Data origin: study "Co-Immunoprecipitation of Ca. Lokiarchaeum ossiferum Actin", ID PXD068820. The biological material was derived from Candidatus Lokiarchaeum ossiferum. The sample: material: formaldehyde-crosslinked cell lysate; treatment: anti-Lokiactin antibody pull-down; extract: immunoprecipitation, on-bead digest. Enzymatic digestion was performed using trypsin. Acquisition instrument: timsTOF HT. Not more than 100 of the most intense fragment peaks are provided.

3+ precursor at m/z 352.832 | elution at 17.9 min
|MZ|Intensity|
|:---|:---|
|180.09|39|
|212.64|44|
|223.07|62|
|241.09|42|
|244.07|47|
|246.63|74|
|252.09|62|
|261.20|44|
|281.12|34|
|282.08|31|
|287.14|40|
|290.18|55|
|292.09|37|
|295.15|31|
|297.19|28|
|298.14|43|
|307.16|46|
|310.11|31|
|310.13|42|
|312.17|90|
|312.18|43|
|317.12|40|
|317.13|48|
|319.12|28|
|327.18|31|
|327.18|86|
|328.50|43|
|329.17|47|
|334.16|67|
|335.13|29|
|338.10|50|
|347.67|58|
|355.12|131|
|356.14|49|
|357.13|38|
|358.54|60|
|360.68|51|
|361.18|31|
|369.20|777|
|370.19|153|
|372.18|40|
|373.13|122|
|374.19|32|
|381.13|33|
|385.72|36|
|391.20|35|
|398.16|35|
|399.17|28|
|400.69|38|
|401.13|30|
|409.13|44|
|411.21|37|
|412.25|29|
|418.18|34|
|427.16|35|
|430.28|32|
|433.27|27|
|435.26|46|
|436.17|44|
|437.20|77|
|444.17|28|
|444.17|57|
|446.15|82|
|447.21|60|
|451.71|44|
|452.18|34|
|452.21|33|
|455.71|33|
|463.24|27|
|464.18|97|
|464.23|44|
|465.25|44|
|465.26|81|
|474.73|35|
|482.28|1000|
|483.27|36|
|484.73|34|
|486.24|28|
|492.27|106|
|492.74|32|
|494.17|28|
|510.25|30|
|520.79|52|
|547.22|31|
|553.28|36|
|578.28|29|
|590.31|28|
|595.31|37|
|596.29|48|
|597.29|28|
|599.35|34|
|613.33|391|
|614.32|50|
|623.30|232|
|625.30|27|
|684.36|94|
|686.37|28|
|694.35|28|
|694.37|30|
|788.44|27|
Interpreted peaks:
- y2 +HR, 312.18
- y3 +G, 369.20
- y4 +L, 482.28
- y5 +M, 613.33
- y5^2+, 307.16
- y6 +A, 684.36
- y8^2+ +EN, 464.23
- b3 +EEN, 373.13
- b4 +A, 444.17
- y2-17, 295.15
- y4-17, 465.26
- y5-17, 596.29
- y6-17^2+, 334.16
- y7-17^2+, 391.20
- y8-17^2+, 455.71
- b3-18, 355.12
Best match: EENAMLGHR (99%)
Mods: none | Calculated monoisotopic mass: 1055.4818 Da | Explained intensity: 44% | Bonds covered: 6 of 8 | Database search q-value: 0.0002 | Protein match: pyruvate, phosphate dikinase (NEF87_001511, A0ABY6HRP1) | Position in protein: 668-676 | Precursor neutral mass: 1055.474 Da